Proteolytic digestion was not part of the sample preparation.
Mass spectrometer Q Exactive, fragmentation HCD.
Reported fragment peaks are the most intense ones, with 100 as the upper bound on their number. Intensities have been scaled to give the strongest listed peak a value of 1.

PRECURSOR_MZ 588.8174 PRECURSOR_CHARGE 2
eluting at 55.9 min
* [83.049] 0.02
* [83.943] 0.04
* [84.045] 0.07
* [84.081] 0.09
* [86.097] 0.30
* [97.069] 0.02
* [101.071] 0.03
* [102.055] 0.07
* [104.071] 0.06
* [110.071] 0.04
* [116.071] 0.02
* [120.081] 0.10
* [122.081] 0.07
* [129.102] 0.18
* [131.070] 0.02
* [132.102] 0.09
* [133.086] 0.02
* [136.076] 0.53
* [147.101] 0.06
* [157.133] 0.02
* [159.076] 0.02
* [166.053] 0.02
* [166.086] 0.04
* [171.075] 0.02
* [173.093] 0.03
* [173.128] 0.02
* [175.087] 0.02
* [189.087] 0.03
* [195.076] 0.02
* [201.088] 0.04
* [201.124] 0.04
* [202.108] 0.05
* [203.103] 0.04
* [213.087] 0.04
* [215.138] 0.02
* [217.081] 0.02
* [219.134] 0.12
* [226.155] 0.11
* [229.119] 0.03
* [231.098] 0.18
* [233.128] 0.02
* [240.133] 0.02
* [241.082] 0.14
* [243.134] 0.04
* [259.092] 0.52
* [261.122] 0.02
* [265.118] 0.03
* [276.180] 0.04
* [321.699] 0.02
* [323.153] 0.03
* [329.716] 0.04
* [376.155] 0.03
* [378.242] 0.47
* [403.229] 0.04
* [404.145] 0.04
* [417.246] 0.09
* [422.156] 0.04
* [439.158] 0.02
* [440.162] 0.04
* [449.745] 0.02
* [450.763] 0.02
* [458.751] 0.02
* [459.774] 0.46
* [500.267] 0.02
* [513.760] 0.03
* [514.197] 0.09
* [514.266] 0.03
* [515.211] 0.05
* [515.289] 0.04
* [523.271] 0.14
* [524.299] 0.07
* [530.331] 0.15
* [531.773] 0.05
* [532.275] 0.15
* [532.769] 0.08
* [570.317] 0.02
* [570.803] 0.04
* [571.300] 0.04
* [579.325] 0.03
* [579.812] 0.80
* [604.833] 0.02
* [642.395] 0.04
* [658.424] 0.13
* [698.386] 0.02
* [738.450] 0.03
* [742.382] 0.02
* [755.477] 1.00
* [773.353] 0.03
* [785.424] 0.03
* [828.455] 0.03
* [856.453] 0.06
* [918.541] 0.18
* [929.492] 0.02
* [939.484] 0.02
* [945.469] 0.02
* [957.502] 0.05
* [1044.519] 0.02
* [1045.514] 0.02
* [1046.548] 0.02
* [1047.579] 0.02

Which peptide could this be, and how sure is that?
{"EEYPKLREL": "secure"}

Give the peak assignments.
immonium E-H2O at 84.045 | immonium K-NH3 at 84.081 | immonium L/I at 86.097 | a(1) at 102.055 | y(1) at 132.102 | immonium Y at 136.076 | int. PK at 226.155 | a(2) at 231.098 | int. YP-CO at 233.128 | b(2)-H2O at 241.082 | y(2)-H2O at 243.134 | b(2) at 259.092 | int. YP at 261.122 | y(5)++ at 329.716 | y(6)++ at 378.242 | b(3)-H2O at 404.145 | y(3) at 417.246 | b(3) at 422.156 | b(7)-H2O++ at 449.745 | b(7)++ at 458.751 | y(7)++ at 459.774 | b(8)-H2O++ at 514.266 | y(8)-H2O++ at 515.289 | b(8)++ at 523.271 | y(8)++ at 524.299 | y(4) at 530.331 | precursor-H2O++ at 579.812 | y(5) at 658.424 | y(6)-NH3 at 738.450 | b(6)-H2O at 742.382 | y(6) at 755.477 | y(7) at 918.541 | y(8) at 1047.579